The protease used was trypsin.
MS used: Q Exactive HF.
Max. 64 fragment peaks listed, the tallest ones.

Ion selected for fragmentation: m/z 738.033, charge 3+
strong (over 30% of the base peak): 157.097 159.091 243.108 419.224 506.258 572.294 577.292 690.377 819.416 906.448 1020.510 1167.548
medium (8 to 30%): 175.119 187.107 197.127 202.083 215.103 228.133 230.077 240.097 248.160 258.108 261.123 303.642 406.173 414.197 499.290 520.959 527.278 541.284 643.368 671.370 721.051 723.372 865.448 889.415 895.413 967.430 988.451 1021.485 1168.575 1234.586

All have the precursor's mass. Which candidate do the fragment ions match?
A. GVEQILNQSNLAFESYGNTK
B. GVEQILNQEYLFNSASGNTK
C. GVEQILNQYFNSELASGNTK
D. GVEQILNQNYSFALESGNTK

Option C.

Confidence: almost certain
What each peak is: 248.160 -> y2 | 419.224 -> y4 | 506.258 -> y5 | 577.292 -> y6 | 690.377 -> y7 | 819.416 -> y8 | 906.448 -> y9 | 1167.548 -> y11 | 157.097 -> b2 | 414.197 -> b4 | 527.278 -> b5 | 889.415 -> y9-17 | 865.448 -> b8-17 | 202.083 -> internal NS | 228.133 -> internal LN | 240.097 -> internal EQ-18 | 243.108 -> internal NQ | 258.108 -> internal EQ | 406.173 -> internal NQY